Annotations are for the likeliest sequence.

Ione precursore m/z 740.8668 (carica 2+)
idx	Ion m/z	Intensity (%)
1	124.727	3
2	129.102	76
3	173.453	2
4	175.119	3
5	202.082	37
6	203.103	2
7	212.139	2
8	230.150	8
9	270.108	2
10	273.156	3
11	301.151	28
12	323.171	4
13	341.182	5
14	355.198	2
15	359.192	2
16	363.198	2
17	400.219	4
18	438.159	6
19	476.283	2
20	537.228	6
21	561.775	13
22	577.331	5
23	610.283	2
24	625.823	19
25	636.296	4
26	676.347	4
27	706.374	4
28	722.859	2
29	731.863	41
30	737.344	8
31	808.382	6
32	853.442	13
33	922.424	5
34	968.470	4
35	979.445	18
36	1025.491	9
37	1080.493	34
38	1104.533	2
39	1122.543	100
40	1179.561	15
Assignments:
  175.12 y1
  203.10 a2
  212.14 internal-TK-18
  230.15 internal-TK
  270.11 internal-PGD
  341.18 b3-18
  359.19 b3
  363.20 y3
  476.28 y4
  561.78 y10^2
  577.33 y5
  610.28 b6-18
  625.82 y11^2
  676.35 y12^2
  706.37 y6
  731.86 precursor-18^2
  853.44 y7
  968.47 y8
  1025.49 y9
  1104.53 y10-18
  1122.54 y10
Proposed peptide: ETKPGDFETLTSR, 99%
Modifications: none | Monoisotopic mass: 1479.7205 Da | Precursor mass error: -1.0 ppm | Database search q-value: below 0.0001 | Precursor neutral mass: 1479.719 Da | Residues the ladder does not order: T11-S12

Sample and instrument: The study's record names Sulfurospirillum multivorans and Sulfurospirillum cavolei NBRC 109482. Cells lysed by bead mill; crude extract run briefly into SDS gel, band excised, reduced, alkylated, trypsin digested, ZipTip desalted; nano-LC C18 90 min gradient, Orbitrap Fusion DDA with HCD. Conditions of this sample: material: cells; extract: crude extract, short SDS gel cleanup. The enzyme used for digestion was trypsin. Data were collected with HCD fragmentation on Orbitrap Fusion.